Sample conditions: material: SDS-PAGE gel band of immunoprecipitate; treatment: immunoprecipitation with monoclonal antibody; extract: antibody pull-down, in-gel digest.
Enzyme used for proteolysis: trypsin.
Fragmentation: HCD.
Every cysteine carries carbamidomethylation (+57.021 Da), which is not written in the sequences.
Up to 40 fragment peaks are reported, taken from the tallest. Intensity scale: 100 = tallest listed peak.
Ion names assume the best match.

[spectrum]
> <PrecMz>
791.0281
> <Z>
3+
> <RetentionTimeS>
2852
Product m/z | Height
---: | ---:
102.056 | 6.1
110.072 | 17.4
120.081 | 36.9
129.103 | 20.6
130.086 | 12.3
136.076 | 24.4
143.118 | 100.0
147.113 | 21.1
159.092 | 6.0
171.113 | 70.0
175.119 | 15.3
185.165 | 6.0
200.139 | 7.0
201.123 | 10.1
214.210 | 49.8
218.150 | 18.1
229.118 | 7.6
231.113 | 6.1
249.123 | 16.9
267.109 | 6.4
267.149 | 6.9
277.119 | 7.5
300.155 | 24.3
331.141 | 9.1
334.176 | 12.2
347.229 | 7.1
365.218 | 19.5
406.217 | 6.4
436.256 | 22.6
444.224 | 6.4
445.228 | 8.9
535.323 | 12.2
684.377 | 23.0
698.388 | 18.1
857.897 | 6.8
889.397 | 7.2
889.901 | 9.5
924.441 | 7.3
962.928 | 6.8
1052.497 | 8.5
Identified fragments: a(2) at 143.118; b(2) at 171.113; imm F at 120.081; imm Y at 136.076; b(3) at 300.155; y(4) at 436.256; y(1) at 147.113; y(1)-H2O at 129.103; y(3) at 365.218; y(2) at 218.150; y(6) at 698.388; imm H at 110.072; int EF-CO at 249.123; y(1)-NH3 at 130.086; y(5) at 535.323; int YVA at 334.176; y(2)-NH3 at 201.123; y(15)++ 13C at 889.901; int VE at 229.118; int EF at 277.119; y(15)++ at 889.397; y(2)-H2O at 200.139; y(16)++ at 962.928; int EH at 267.109; imm E at 102.056
Candidate sequences:
* AVEFFGDEHM(ox)DEHLYVAFAK 99%
Modifications: oxidation on M10
Chemical formula: C109H151N25O33S
Monoisotopic mass: 2370.0627 Da
Precursor mass error: -0.1 ppm
Intensity explained: 75%
Bonds covered: 10 of 19
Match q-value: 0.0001
From protein: Crooked neck-like protein 1 (CRNKL1, Q9BZJ0)
Species: Homo sapiens